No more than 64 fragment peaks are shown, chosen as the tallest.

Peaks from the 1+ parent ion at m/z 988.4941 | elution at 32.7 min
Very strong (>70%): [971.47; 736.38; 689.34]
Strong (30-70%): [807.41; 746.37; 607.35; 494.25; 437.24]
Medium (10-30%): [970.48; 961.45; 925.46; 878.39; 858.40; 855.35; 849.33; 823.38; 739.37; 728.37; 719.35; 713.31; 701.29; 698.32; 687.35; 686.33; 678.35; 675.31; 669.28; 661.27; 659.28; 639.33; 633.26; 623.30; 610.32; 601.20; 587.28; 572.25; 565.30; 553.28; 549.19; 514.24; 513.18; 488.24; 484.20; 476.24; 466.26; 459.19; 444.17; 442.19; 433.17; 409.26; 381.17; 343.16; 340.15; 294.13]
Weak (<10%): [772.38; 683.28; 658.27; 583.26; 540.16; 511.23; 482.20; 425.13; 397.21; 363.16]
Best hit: LEGPPLEAY
Certainty: secure
Also possible: none in contention
PTMs: none
Elemental formula: C46H69N9O15
Calculated mass: 987.4913 Da
Precursor error: -4.5 ppm
Matched intensity: 47%
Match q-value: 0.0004
Source protein: Poly(rC)-binding protein 2 (PCBP2, Q15366)
Protein positions: 222-230
Organism: Homo sapiens
Order taken from the database: L1-E2
Fragment annotation: 689.34 y6; 746.37 y7; 397.21 b4; 494.25 b5; 607.35 b6; 736.38 b7; 807.41 b8; 728.37 y7-H2O; 476.24 b5-H2O; 466.26 a5; 970.48 precursor-H2O; 971.47 precursor-NH3; 381.17 int. EGPP; 437.24 int. PPLE

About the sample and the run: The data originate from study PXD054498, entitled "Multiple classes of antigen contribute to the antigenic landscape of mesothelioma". Material from Homo sapiens was analysed. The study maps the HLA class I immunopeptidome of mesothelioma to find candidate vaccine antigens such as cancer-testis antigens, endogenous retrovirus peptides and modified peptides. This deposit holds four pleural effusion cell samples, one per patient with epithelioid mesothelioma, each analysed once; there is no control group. Recorded for this sample: material: pleural effusion cells; clinical group: epithelioid malignant pleural mesothelioma; extract: HLA class I peptides (W6/32 immunoprecipitation). The peptides were measured without protease digestion. Data were collected on Bruker Daltonics timsTOF series.